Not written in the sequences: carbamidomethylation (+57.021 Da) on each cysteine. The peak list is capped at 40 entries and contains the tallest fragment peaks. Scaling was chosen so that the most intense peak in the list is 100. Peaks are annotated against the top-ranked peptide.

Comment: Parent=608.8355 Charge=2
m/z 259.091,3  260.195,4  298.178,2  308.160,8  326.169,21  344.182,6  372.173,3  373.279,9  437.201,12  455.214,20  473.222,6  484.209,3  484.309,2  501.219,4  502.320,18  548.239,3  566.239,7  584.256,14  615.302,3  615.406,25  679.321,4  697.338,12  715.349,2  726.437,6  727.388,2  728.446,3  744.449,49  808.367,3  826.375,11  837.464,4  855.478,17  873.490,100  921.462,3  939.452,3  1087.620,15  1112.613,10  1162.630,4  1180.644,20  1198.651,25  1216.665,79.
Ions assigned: internal-EE 259.09, y2 260.20, b2-H2O 326.17, b2 344.18, internal-EEL 372.17, y3 373.28, b3-H2O 455.21, b3 473.22, y4-H2O 484.31, internal-EELE 501.22, y4 502.32, b4-H2O 584.26, y5 615.41, b5-H2O 697.34, b5 715.35, y6-H2O 726.44, y6 744.45, b6-H2O 826.38, y7-H2O 855.48, y7 873.49, y8 1087.62, precursor 1216.67
Rank 1: EK[+86.0368]EELELLK
Conf.: 90%
Mods: hydroxyisobutyrylation on K2; Elemental formula: C54H93N11O20; Theoretical neutral mass: 1215.6598 Da; Precursor error: -2.8 ppm; Matched intensity: 78%; Bond coverage: 7 of 8; Protein's organism: Mus musculus; Neutral mass: 1215.656 Da

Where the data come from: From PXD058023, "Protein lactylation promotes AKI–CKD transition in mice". Taxon: Mus musculus. Recorded for this sample: material: kidney. Proteolysis was carried out with trypsin. Note that the instrument was timsTOF Pro. The software merged each recognised isotope cluster into one peak at charge 1.